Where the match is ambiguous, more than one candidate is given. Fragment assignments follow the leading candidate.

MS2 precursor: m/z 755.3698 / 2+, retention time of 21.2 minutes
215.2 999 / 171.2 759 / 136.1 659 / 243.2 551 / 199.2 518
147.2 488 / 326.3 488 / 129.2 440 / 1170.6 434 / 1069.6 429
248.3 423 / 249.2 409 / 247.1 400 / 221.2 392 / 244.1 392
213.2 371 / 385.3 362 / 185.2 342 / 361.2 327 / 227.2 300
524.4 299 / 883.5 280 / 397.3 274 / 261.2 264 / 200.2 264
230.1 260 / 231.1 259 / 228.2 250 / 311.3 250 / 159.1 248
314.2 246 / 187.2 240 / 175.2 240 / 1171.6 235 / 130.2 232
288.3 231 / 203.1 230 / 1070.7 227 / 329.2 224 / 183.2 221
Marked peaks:
129.2: y1-H2O
136.1: Imm-Y
147.2: y1
215.2: a2
230.1: y2-H2O
243.2: b2
248.3: y2
361.2: y3
524.4: y4
883.5: y7
1069.6: y9
1070.7: y9 iso1
1170.6: y10
1171.6: y10 iso1
Suggested sequence: LEPTGETEEYLTK
How sure: 99%
Modifications: none
Error: +0.3 ppm
Share of listed intensity explained: 42%
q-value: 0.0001
Protein's organism: Apis mellifera
Neutral mass: 1508.725 Da

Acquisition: This sample is of Apis mellifera origin. Experimental condition: material: hemocytes; extract: cell-surface tryptic shaving peptides. The peptides come from proteins digested with trypsin. Recorded with HCD fragmentation (instrument: Orbitrap Exploris 240). The fragment scans are low resolution (about ±0.5 m/z).